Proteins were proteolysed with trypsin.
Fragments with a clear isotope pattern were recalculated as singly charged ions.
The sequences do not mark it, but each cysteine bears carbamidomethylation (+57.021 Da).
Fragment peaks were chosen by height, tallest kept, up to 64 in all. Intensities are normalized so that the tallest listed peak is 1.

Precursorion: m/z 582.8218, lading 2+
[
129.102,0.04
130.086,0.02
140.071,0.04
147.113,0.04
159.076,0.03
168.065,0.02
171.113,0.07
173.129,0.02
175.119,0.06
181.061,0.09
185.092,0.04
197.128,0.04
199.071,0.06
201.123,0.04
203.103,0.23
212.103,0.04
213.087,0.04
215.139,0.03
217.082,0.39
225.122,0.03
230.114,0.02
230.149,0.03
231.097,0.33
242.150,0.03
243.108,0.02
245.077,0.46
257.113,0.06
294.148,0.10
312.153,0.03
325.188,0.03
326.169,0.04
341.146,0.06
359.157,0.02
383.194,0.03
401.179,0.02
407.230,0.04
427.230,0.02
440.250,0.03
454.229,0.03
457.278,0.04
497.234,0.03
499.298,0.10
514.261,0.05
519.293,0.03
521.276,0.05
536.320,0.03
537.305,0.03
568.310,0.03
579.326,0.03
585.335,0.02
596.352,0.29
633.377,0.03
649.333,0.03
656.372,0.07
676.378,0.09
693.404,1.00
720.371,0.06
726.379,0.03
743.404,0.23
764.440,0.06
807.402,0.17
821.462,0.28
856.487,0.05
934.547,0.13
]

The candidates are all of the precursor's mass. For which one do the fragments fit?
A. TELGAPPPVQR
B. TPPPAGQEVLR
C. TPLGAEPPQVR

Chosen: A (TELGAPPPVQR). Matched b and y ions by option: 8 for A, 3 for B and 5 for C.

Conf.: 99%
Interpreted peaks: internal-LG = 171.113 | y1 = 175.119 | internal-PV = 197.128 | a2 = 203.103 | b2-H2O = 213.087 | b2 = 231.097 | internal-LGA = 242.150 | internal-PVQ = 325.188 | b3-H2O = 326.169 | b4-H2O = 383.194 | b5-H2O = 454.229 | y4 = 499.298 | internal-PPPVQ = 519.293 | y5-NH3 = 579.326 | y5 = 596.352 | y6-NH3 = 676.378 | y6 = 693.404 | y7 = 764.440 | y8 = 821.462 | y9 = 934.547